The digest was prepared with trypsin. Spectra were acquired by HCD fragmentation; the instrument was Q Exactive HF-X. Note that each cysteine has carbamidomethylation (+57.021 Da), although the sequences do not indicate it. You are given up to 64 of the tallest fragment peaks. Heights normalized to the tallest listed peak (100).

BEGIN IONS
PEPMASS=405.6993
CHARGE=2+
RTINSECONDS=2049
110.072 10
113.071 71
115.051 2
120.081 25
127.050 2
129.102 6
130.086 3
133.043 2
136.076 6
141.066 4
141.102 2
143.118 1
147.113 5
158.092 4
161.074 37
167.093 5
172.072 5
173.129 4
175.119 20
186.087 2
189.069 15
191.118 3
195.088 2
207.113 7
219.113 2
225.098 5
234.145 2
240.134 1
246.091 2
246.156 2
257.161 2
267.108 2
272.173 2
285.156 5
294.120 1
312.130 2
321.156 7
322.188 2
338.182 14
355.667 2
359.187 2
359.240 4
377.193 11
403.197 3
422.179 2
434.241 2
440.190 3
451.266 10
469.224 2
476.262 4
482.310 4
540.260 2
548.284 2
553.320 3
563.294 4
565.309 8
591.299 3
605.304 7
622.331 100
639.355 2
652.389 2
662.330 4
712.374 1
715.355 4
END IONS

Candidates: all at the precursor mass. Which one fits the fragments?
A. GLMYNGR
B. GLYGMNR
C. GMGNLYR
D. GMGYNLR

Result: C, GMGNLYR. The number of matched b and y ions is 2 for A, 2 for B, 8 for C and 6 for D.

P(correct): 0.99
Annotated peaks: 136.076 = imm Y; 158.092 = y1-17; 161.074 = a2; 172.072 = GN internal; 175.119 = y1; 189.069 = b2; 246.091 = b3; 285.156 = GNL internal; 321.156 = y2-17; 338.182 = y2; 377.193 = y6(2+); 434.241 = y3-17; 451.266 = y3; 548.284 = y4-17; 565.309 = y4; 605.304 = y5-17; 622.331 = y5